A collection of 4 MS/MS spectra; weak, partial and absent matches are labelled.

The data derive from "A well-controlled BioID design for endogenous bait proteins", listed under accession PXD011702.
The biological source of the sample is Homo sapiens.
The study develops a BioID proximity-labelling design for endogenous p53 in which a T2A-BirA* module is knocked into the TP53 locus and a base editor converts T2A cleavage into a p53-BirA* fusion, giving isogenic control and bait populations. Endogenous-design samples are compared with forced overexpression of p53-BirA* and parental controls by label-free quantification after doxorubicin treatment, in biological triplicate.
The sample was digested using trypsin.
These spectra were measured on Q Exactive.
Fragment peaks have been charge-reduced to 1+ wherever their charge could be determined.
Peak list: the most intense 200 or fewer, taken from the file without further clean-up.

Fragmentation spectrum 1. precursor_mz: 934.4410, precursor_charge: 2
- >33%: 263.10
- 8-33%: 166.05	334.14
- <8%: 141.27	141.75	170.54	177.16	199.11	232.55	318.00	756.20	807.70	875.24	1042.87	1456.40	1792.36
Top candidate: YLSSVSSQETQGGPLAPM[+15.9949] (0.60)
Assignments: 166.05 = y1, 199.11 = y2-CH4SO, 263.10 = y2, 334.14 = y3

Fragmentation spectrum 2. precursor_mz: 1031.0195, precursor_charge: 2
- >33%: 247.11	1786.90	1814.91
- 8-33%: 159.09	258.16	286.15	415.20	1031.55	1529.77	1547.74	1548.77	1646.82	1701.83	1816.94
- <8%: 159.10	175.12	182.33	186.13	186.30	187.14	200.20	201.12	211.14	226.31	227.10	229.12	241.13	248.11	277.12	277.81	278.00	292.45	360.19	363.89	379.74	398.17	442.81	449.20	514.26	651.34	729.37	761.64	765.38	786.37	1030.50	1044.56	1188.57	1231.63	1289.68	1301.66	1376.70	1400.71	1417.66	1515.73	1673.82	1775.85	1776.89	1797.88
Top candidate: WVEVGNSGVFRPEMLLPM (0.99)
Elemental formula: C94H145N23O25S2; Monoisotopic mass: 2060.0223 Da; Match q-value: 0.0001; Protein match: Phenylalanine--tRNA ligase alpha subunit (FARSA, Q9Y285); Species: Homo sapiens
Assignments: 159.09 = W immonium, 201.12 = VE-CO internal, 211.14 = LP internal, 227.10 = PE internal, 229.12 = VE internal, 247.11 = y2, 248.11 = y2 isotope, 258.16 = a2, 286.15 = b2, 360.19 = y3, 415.20 = b3, 514.26 = b4, 729.37 = b13++, 765.38 = y14-H2O++, 786.37 = b14-NH3++, 1231.63 = b11, 1289.68 = y11, 1376.70 = y12, 1529.77 = y14-H2O, 1547.74 = y14, 1646.82 = y15, 1701.83 = b15, 1775.85 = y16, 1797.88 = b16-NH3, 1814.91 = b16

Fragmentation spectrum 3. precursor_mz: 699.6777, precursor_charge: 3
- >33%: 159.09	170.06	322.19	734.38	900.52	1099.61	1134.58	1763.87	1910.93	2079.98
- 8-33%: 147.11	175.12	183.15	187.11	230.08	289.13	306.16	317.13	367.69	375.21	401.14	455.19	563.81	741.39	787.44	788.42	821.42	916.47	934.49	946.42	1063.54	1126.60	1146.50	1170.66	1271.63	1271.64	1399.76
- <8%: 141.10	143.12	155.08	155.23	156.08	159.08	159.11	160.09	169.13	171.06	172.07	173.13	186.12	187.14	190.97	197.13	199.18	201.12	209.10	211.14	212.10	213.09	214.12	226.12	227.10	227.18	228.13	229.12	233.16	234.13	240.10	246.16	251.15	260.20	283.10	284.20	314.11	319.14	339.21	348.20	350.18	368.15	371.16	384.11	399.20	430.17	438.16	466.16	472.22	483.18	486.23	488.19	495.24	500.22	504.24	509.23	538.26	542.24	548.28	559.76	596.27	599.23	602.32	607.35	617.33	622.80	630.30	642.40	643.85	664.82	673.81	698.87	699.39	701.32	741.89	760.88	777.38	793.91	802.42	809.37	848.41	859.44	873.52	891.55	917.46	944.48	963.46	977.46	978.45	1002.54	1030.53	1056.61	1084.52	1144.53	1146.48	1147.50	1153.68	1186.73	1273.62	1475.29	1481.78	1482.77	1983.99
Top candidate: WFN[-17.0265]GQPIHAELSPVTDFR (0.50); else WFNGQ[-17.0265]PIHAELSPVTDFR (0.20)
Assignments (best match): 159.09 = W immonium, 160.09 = W immonium isotope, 169.13 = PV-CO internal, 173.13 = LS-CO internal, 175.12 = y1, 183.15 = PI-CO internal, 197.13 = PV internal, 201.12 = LS internal, 209.10 = HA internal, 211.14 = PI internal, 226.12 = QP internal, 251.15 = IH internal, 283.10 = N[-17.0265]GQ internal, 306.16 = a2, 322.19 = y2, 367.69 = y6++, 430.17 = FN[-17.0265]GQ internal, 488.19 = b4, 509.23 = b9-NH3++, 538.26 = y4, 548.28 = PIHAE internal, 599.23 = b5-NH3, 630.30 = b11-NH3++, 673.81 = b12-NH3++, 734.38 = y6, 741.39 = y13++, 809.37 = b7-NH3, 821.42 = y7, 916.47 = y8-H2O, 917.46 = y8-NH3, 934.49 = y8, 946.42 = b8-NH3, 963.46 = b8, 1063.54 = y9, 1134.58 = y10, 1146.50 = b10-NH3, 1147.50 = b10-NH3 isotope, 1271.64 = y11, 1481.78 = y13, 1763.87 = y16, 1910.93 = y17

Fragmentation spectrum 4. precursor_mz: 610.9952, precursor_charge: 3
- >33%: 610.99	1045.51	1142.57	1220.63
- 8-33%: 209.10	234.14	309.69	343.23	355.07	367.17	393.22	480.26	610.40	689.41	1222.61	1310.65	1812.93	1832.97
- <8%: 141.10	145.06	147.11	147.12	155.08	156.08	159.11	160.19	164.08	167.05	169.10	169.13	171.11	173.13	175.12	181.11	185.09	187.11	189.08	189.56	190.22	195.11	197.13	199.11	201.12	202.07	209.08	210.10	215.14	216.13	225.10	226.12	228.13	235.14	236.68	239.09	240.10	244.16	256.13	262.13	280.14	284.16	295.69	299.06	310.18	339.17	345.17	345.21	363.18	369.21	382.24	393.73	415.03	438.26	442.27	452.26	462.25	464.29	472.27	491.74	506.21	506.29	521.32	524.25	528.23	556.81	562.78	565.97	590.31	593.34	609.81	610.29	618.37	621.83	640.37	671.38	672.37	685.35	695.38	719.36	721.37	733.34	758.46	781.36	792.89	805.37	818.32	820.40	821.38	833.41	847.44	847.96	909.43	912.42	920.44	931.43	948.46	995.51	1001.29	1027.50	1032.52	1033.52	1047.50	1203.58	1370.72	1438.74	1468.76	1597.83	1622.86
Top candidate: HAAIKPAPPQTEQVESK (0.99)
Elemental formula: C80H131N23O26; Monoisotopic mass: 1829.9636 Da; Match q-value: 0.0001; Protein match: WD repeat-containing protein 43 (WDR43, Q15061); Species: Homo sapiens
Assignments: 141.10 = PA-CO internal, 147.11 = y1, 169.10 = PA internal, 181.11 = a2, 195.11 = PP internal, 209.10 = b2, 210.10 = b2 isotope, 216.13 = y2-H2O, 226.12 = PQ internal, 228.13 = QV internal, 234.14 = y2, 262.13 = b3-H2O, 280.14 = b3, 309.69 = b6++, 345.17 = y3-H2O, 345.21 = b7++, 363.18 = y3, 393.22 = b4, 393.73 = b8++, 442.27 = b9++, 462.25 = y4, 506.29 = b10++, 521.32 = b5, 556.81 = b11++, 562.78 = y10-H2O++, 590.31 = y5, 610.99 = parent+++, 618.37 = b6, 672.37 = b7-NH3, 685.35 = b13++, 689.41 = b7, 719.36 = y6, 820.40 = y7, 847.44 = y16++, 931.43 = y8-NH3, 948.46 = y8, 1027.50 = y9-H2O, 1045.51 = y9, 1142.57 = y10, 1310.65 = y12, 1438.74 = y13, 1468.76 = b14, 1597.83 = b15, 1622.86 = y15